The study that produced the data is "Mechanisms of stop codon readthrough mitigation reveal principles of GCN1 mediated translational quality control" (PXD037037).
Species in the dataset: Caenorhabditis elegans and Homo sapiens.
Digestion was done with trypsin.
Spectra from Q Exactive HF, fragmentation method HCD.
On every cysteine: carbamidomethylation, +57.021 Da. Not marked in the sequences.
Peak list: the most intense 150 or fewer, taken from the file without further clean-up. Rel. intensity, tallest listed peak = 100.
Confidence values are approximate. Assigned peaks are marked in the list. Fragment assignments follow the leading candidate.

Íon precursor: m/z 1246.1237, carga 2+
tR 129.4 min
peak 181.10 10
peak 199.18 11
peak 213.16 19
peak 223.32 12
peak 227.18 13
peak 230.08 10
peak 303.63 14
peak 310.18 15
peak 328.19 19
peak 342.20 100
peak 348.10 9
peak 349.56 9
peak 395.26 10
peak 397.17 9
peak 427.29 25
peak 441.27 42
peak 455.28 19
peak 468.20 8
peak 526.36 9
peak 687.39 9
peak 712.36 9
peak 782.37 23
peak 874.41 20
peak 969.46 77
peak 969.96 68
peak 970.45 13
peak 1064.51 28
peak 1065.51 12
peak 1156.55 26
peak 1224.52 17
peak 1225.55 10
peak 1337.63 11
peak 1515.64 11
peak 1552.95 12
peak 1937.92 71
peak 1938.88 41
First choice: unidentified
Precursor neutral mass: 2490.233 Da